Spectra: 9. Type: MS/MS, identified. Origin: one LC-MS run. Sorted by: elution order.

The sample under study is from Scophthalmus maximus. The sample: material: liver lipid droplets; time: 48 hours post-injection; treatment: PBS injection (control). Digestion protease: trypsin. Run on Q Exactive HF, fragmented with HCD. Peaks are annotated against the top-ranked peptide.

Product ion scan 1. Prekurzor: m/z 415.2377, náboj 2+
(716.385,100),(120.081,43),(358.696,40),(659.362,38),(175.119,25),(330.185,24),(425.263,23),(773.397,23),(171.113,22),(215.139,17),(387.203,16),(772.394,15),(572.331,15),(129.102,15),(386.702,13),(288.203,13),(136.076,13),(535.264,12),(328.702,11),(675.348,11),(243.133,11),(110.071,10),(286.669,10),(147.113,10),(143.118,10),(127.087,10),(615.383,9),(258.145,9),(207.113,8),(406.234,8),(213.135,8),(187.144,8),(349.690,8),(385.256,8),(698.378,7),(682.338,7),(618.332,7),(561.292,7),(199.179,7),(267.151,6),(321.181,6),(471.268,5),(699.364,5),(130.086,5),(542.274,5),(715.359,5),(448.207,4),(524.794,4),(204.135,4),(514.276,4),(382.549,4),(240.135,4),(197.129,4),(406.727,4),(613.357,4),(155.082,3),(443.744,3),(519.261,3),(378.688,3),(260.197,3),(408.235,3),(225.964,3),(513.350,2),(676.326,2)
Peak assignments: y1 +R 175.119; y2 +L 288.203; y3 +H 425.263; y4 +F 572.331; y4^2+ 286.669; y5 +S 659.362; y5^2+ 330.185; y6 +G 716.385; y6^2+ 358.696; b2 +LG 171.113; b3 +S 258.145; b5 +FH 542.274; y3-17 408.235; y5-18^2+ 321.181; y6-18 698.378; y6-17 699.364; y6-18^2+ 349.690; b3-18 240.135; b4-18 387.203; a2 143.118; a5 514.276; p-18^2+ 406.234; p-17^2+ 406.727; Imm-H 110.071; Imm-F 120.081
Candidates, best first:
#1 LGSFHLR: 99%
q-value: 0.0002

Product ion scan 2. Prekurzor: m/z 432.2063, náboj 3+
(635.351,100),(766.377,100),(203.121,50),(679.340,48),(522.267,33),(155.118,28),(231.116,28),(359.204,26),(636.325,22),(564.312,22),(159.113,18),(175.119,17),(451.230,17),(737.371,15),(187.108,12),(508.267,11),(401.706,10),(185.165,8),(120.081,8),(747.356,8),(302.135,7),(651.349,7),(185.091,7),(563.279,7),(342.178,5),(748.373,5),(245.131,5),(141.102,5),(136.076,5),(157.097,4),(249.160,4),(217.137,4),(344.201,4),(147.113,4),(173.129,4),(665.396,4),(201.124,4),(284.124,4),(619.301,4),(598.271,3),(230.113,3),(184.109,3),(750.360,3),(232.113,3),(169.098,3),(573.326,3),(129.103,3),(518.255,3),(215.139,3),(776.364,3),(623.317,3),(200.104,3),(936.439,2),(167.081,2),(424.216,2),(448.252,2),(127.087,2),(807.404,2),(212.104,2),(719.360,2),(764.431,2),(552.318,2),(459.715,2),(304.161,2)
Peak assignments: y1 +R 175.119; y6 807.404; y7 +E 936.439; y8^2+ +V 518.255; y9^2+ +C[Carbamidomethyl] 598.271; y7-18^2+ 459.715; a2 232.113; Imm-F 120.081
Candidates, best first:
#1 VC[Carbamidomethyl]VENHSFFR: 90%
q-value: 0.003

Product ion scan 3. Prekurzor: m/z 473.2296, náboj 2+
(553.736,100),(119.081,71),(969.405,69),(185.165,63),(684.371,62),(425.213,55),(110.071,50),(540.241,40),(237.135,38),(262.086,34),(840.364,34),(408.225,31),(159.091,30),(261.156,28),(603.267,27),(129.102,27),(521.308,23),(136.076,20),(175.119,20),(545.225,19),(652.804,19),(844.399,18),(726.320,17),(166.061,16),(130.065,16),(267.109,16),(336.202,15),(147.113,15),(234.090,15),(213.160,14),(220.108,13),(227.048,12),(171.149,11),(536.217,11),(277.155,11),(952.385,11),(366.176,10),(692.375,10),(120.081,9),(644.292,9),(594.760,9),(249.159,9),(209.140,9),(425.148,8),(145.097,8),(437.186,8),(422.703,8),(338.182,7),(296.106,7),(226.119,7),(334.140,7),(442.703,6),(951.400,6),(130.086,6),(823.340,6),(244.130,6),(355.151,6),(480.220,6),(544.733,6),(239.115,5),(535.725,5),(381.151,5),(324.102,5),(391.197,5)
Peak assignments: y1 +K 147.113; y2 +N 261.156; y3 +F 408.225; y4 +L 521.308; y5 +Y 684.371; y6 +C[Carbamidomethyl] 844.399; y6^2+ 422.703; b2 +TC[Carbamidomethyl] 262.086; b3 +Y 425.148; y1-18 129.102; y1-17 130.086; y2-17 244.130; y3-17 391.197; a2 234.090; C[Carbamidomethyl]YL internal 437.186; Imm-F 120.081; Imm-Y 136.076
Candidates, best first:
#1 TC[Carbamidomethyl]YLFNK: 99%
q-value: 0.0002
Probable co-eluting peptide: IVVHENWDSYR (3+), giving y1 175.119; b2 213.160; y2 338.182; y3 425.213; y4 540.241; b6 692.375; y5 726.320; y6 840.364; y7 969.405

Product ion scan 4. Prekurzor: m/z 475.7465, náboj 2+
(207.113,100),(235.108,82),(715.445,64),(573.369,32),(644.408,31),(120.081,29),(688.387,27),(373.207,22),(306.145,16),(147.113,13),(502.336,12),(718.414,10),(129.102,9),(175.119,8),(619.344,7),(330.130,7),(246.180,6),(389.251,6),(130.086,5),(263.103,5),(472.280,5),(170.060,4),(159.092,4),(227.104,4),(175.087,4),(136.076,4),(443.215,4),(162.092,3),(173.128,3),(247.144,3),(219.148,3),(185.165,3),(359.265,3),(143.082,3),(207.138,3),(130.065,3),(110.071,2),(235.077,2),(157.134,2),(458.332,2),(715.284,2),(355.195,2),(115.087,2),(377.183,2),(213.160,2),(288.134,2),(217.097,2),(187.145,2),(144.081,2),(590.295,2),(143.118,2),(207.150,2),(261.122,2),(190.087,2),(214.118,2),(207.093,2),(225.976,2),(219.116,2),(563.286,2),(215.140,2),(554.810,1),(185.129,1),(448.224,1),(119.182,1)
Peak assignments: y1 +K 147.113; y2 +V 246.180; y3 +L 359.265; y4 +V 458.332; y5 +D 573.369; y6 +D 688.387; b2 +DF 263.103; y1-18 129.102; y1-17 130.086; a2 235.108; DDV internal 330.130; DDVL internal 443.215; Imm-F 120.081
Candidates, best first:
#1 DFDDVLVK: 99%
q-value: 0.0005
Source protein: Heat shock 70kDa protein 1a (hspa4b, A0A2U9C710)
Protein positions: 235-242
Protein's organism: Scophthalmus maximus

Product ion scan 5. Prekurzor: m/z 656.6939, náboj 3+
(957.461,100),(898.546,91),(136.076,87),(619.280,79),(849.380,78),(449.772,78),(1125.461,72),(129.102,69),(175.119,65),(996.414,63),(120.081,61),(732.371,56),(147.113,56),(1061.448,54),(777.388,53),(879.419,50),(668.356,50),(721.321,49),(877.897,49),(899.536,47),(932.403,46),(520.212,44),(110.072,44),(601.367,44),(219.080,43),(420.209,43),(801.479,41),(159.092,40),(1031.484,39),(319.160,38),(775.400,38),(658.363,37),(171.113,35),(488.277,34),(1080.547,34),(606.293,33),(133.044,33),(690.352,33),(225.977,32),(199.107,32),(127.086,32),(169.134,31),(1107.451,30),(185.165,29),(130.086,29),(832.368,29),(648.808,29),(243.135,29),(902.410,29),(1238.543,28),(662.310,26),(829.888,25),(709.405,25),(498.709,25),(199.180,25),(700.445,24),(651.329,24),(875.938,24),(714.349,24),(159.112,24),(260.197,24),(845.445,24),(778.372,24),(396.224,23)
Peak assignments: y1 +K 147.113; y4 +VQN 488.277; y5 +L 601.367; y6 +V 700.445; y7 +T 801.479; y8 +P 898.546; y8^2+ 449.772; b9 957.461; y1-18 129.102; y1-17 130.086; b14-17^2+ 732.371; b16-18^2+ 845.445
Candidates, best first:
#1 EKVEAEVGDIPTVLVQNK: 90%
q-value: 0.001
Probable co-eluting peptide: M[Oxidation]AATEVLIEM[Oxidation]QDWTGDK (3+), giving b2 219.080; y3 319.160; y4 420.209; y5 606.293; b6 619.280; y6 721.321; y7 849.380; y8 996.414; y10 1238.543

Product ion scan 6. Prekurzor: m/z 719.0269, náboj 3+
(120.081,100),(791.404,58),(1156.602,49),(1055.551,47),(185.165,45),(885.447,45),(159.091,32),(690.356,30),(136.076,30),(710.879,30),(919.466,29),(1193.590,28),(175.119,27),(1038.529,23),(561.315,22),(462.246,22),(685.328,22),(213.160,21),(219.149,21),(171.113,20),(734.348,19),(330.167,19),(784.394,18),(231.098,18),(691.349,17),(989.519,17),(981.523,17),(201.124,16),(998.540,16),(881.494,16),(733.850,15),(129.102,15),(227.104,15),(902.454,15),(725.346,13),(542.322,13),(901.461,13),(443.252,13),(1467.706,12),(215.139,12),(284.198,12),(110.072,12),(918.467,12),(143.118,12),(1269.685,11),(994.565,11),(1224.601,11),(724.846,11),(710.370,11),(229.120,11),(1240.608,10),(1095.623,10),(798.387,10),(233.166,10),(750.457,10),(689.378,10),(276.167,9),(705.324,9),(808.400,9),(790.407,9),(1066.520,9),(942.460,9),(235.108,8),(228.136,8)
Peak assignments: y1 +R 175.119; y2 +T 276.167; y3 +W 462.246; y4 +V 561.315; y5 +E 690.356; y6 +T 791.404; y7 +Q 919.466; y8 +F 1066.520; y10 +SS 1240.608; y11^2+ +E 685.328; y12^2+ +P 733.850; b2 +LV 213.160; b4 +TE 443.252; b5 +V 542.322; b6 +F 689.378; y7-18 901.461; y7-17 902.454; y12-18^2+ 724.846; y12-17^2+ 725.346; y13-18^2+ 798.387; a2 185.165; VT internal 201.124; PE internal 227.104; EV internal 229.120; TE internal 231.098; SF internal 235.108; VTE internal 330.167; Imm-F 120.081; Imm-W 159.091; y12^2+ isotope 734.348
Candidates, best first:
#1 LVTEVFPESSFQTEVWTR: 99%
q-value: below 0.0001

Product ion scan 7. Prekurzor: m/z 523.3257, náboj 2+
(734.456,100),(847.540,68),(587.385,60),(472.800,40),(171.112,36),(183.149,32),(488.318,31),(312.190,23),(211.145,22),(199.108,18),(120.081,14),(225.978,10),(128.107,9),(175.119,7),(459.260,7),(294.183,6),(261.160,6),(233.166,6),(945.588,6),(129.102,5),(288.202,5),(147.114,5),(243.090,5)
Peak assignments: y1 +R 175.119; y2 +L 288.202; y4 +SL 488.318; y5 +V 587.385; y6 +F 734.456; y7 +L 847.540; y8^2+ +P 472.800; b2 +TP 199.108; b3 +L 312.190; b4 +F 459.260; b3-18 294.183; a2 171.112; PL-28 internal 183.149; PL internal 211.145; LF-28 internal 233.166; LF internal 261.160; Imm-F 120.081
Candidates, best first:
#1 TPLFVSLLR: 99%
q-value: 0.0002
Source protein: Myotubularin-related protein 14 (MTMR14, A0A2U9BHL9)
Protein positions: 329-337
Protein's organism: Scophthalmus maximus

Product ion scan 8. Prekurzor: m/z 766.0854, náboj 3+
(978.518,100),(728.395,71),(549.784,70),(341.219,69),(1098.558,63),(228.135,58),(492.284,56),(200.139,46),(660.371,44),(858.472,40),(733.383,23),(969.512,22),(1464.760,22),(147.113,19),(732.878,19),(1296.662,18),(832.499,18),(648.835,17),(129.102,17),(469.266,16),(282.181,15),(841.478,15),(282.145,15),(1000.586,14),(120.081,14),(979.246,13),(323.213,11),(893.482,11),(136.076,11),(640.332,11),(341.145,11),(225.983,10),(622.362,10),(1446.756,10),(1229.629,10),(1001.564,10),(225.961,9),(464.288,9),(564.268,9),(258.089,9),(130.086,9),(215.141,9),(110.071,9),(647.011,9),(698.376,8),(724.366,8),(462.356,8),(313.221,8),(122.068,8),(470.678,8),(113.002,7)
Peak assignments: y1 +K 147.113; y6 728.395; y7 +L 841.478; y9 +PC[Carbamidomethyl] 1098.558; y9^2+ 549.784; y11 +PT 1296.662; y11^2+ 648.835; y13 +PA 1464.760; y13^2+ 732.878; y18^2+ 978.518; b2 +NL 228.135; b3 +L 341.219; b6 +PPS 622.362; b8 +PI 832.499; b10 +PA 1000.586; y1-18 129.102; y1-17 130.086; y13-18 1446.756; y13-17^2+ 724.366; y18-18^2+ 969.512; b3-18 323.213; a2 200.139; a3 313.221; PC[Carbamidomethyl] internal 258.089; PPS internal 282.145; IPA internal 282.181; PQD internal 341.145; PPSPI internal 492.284; y13^2+ isotope 733.383
Candidates, best first:
#1 NLLPPSPIPAPTPC[Carbamidomethyl]LPQDLQK: 90%
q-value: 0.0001

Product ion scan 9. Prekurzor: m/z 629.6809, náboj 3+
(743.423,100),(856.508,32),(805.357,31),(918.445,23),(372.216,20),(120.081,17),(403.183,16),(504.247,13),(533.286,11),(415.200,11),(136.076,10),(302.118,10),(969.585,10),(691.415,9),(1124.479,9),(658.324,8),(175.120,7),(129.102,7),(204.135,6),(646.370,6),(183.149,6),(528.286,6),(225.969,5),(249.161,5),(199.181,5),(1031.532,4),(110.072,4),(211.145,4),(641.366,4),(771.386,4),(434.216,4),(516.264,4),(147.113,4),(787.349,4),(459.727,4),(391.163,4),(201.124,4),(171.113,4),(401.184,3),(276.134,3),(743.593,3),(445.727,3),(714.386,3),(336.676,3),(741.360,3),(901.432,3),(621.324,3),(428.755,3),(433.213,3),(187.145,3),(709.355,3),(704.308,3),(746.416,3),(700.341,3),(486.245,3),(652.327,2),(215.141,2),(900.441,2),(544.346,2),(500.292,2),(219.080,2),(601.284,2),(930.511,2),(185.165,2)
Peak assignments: y1 +R 175.120; y3 +MQ 434.216; y4 +V 533.286; y5 +I 646.370; y6 +P 743.423; y6^2+ 372.216; y7 +L 856.508; y7^2+ 428.755; y8 +I 969.585; b2 +IT 215.141; b4 +M[Oxidation]A 433.213; b5 +A 504.247; b7 +PG 658.324; b8 +M[Oxidation] 805.357; b9 +I 918.445; b10 +I 1031.532; y4-17 516.264; b4-18 415.200; b5-18 486.245; b8-64 741.360; b8-18 787.349; b9-18 900.441; a2 187.145; LP-28 internal 183.149; LP internal 211.145; M[Oxidation]A internal 219.080; PGM[Oxidation] internal 302.118; TM[Oxidation]AA internal 391.163; PGM[Oxidation]II internal 528.286; PGM[Oxidation]IIL internal 641.366
Candidates, best first:
#1 ITM[Oxidation]AAPGM[Oxidation]IILPIVMQR: 99%
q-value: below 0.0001
Source protein: Sidoreflexin (SFXN2, A0A8D2ZY11)
Protein positions: 231-247
Protein's organism: Scophthalmus maximus